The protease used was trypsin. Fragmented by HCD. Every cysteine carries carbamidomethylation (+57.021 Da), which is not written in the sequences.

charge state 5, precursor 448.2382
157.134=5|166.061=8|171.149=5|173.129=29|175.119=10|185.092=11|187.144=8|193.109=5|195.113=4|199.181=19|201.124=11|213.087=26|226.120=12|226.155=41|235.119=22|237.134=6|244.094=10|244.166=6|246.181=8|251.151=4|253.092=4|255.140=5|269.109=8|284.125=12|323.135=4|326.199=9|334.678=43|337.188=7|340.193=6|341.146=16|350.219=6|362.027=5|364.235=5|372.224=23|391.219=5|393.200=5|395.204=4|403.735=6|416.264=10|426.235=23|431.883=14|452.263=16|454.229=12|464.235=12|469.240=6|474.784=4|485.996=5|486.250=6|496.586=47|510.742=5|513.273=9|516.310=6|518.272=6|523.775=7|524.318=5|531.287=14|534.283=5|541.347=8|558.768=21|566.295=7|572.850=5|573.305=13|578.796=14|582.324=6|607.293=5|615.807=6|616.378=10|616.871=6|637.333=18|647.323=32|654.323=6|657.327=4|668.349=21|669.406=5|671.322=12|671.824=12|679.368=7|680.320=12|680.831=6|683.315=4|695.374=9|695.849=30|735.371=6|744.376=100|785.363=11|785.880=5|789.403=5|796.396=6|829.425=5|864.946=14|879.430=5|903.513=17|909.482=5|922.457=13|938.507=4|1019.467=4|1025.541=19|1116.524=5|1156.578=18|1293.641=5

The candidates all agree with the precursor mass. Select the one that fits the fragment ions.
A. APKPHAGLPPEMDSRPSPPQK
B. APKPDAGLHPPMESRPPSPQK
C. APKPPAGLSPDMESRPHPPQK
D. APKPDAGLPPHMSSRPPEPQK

APKPDAGLPPHMSSRPPEPQK, option D. b and y ion matches: 3 for A, 14 for B, 2 for C and 20 for D.

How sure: 0.99
Marked peaks: 372.224 -> y3 | 695.374 -> y6 | 938.507 -> y8 | 1025.541 -> y9 | 513.273 -> y9^2 | 1156.578 -> y10 | 578.796 -> y10^2 | 1293.641 -> y11 | 647.323 -> y11^2 | 431.883 -> y11^3 | 695.849 -> y12^2 | 464.235 -> y12^3 | 744.376 -> y13^2 | 496.586 -> y13^3 | 534.283 -> y14^3 | 829.425 -> y15^2 | 864.946 -> y16^2 | 922.457 -> y17^2 | 255.140 -> b5^2 | 637.333 -> b7 | 735.371 -> y13-H2O^2 | 244.094 -> int DAG | 284.125 -> int PDA | 341.146 -> int PDAG | 454.229 -> int PDAGL | 566.295 -> int PKPDAG